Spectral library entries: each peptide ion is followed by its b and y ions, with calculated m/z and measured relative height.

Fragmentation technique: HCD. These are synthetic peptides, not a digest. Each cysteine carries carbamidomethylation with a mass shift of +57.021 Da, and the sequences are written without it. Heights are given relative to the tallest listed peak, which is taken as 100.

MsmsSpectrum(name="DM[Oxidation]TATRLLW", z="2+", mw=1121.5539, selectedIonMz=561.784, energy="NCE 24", msms={205.097: (100, "y1"), 263.070: (61, "b2"), 318.181: (27, "y2"), 346.655: (11, "b6^2"), 364.117: (18, "b3"), 403.197: (37, "b7^2"), 431.265: (3, "y3"), 435.154: (5, "b4"), 459.739: (23, "b8^2"), 504.271: (4, "y8^2"), 536.202: (2, "b5"), 587.366: (10, "y4"), 688.414: (33, "y5"), 692.303: (10, "b6"), 759.451: (32, "y6"), 805.387: (37, "b7"), 860.499: (78, "y7"), 918.471: (91, "b8")})

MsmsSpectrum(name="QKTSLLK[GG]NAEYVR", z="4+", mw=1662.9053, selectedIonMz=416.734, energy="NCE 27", msms={175.119: (20, "y1"), 219.129: (4, "y3^2"), 257.161: (10, "b2"), 274.187: (25, "y2"), 279.666: (1, "b5^2"), 358.208: (2, "b3"), 407.231: (1, "y9^3"), 437.251: (100, "y3"), 445.241: (3, "b4"), 457.277: (2, "b7^2"), 497.259: (27, "y7^2"), 514.298: (3, "b8^2"), 549.817: (1, "b9^2"), 553.801: (19, "y8^2"), 558.325: (7, "b5"), 566.293: (41, "y4"), 614.338: (6, "b10^2"), 637.330: (20, "y5"), 671.409: (4, "b6"), 751.373: (24, "y6"), 993.511: (3, "y7")})

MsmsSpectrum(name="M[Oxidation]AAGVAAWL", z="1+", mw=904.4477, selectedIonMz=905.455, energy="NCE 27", msms={219.080: (15, "b2"), 290.117: (22, "b3"), 318.181: (12, "y2"), 347.138: (22, "b4"), 446.207: (55, "b5"), 460.255: (6, "y4"), 517.244: (68, "b6"), 588.281: (100, "b7"), 616.345: (6, "y6"), 687.382: (9, "y7"), 774.360: (70, "b8")})

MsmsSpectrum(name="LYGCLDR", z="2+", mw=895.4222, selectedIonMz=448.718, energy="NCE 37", msms={175.119: (44, "y1"), 277.155: (3, "b2"), 290.146: (5, "y2"), 403.230: (7, "y3"), 563.261: (10, "y4"), 620.282: (100, "y5"), 783.345: (44, "y6")})

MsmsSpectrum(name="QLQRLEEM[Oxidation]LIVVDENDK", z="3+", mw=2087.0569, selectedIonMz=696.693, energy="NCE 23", msms={147.113: (10, "y1"), 242.150: (7, "b2"), 409.698: (4, "y7^2"), 449.243: (4, "b7^2"), 505.225: (9, "y4"), 522.761: (56, "b8^2"), 579.303: (58, "b9^2"), 596.300: (4, "y10^2"), 620.252: (17, "y5"), 635.845: (16, "b10^2"), 685.379: (16, "b11^2"), 719.321: (50, "y6"), 768.436: (6, "b6"), 818.389: (100, "y7"), 897.479: (4, "b7"), 923.964: (12, "y15^2"), 931.473: (31, "y8"), 1044.514: (11, "b8"), 1157.598: (9, "b9")})